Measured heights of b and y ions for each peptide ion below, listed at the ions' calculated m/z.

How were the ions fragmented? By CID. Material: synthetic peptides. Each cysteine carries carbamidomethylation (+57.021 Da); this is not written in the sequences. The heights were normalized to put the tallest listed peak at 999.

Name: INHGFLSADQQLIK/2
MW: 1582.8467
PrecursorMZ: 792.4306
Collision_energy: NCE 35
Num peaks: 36
228.134 2 b2
260.197 43 y2
365.193 120 b3
373.281 42 y3
385.203 2 b7++
408.235 1 y7++
420.722 2 b8++
422.215 61 b4
478.235 6 b9++
501.340 35 y4
508.293 5 y9++
542.265 42 b10++
569.283 235 b5
606.294 127 b11++
610.338 5 y11++
629.398 303 y5
662.836 122 b12++
678.867 999 y12++
682.367 325 b6
719.378 85 b13++
735.889 119 y13++
744.425 166 y6
769.399 87 b7
815.462 222 y7
840.436 56 b8
902.494 699 y8
955.463 240 b9
1015.578 510 y9
1083.522 50 b10
1162.647 275 y10
1211.580 85 b11
1219.668 587 y11
1324.664 106 b12
1356.727 50 y12
1437.749 88 b13
1470.770 1 y13

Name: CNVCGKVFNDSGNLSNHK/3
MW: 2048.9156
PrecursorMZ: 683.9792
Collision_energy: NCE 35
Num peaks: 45
243.127 11 y4++
275.081 148 b2
284.172 15 y2
356.690 43 y6++
360.152 15 b6++
374.149 202 b3
385.201 26 y7++
398.215 39 y3
428.717 240 y8++
483.220 26 b8++
485.247 166 y4
486.231 119 y9++
534.180 75 b4
540.242 22 b9++
543.252 101 y10++
591.201 47 b5
597.755 59 b10++
598.331 133 y5
616.786 160 y11++
641.271 113 b11++
666.321 564 y12++
669.782 42 b12++
712.374 64 y6
719.296 22 b6
726.803 48 b13++
730.368 47 y13++
758.879 262 y14++
769.395 201 y7
783.345 104 b14++
818.365 86 b7
838.894 999 y15++
856.427 179 y8
883.883 22 b16++
888.428 486 y16++
945.450 75 y17++
952.412 107 b17++
965.433 78 b8
971.454 98 y9
1079.476 17 b9
1085.497 62 y10
1194.503 70 b10
1232.565 23 y11
1281.535 10 b11
1331.634 8 y12
1452.599 5 b13

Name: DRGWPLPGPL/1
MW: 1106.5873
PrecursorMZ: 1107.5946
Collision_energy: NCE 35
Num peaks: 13
329.157 1 b3
383.229 87 y4
496.313 5 y5
515.236 18 b4
593.366 47 y6
612.289 8 b5
725.373 57 b6
779.445 27 y7
822.426 7 b7
836.466 26 y8
879.447 92 b8
976.500 225 b9
992.568 999 y9

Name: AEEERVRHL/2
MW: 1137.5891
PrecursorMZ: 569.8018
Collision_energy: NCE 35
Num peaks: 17
201.087 108 b2
269.161 182 y2
330.130 7 b3
340.719 491 y5++
357.674 23 b6++
405.241 999 y6++
425.262 12 y3
435.725 453 b7++
459.172 11 b4
469.762 814 y7++
504.254 621 b8++
524.330 94 y4
534.283 53 y8++
615.273 54 b5
680.431 25 y5
714.342 47 b6
870.443 302 b7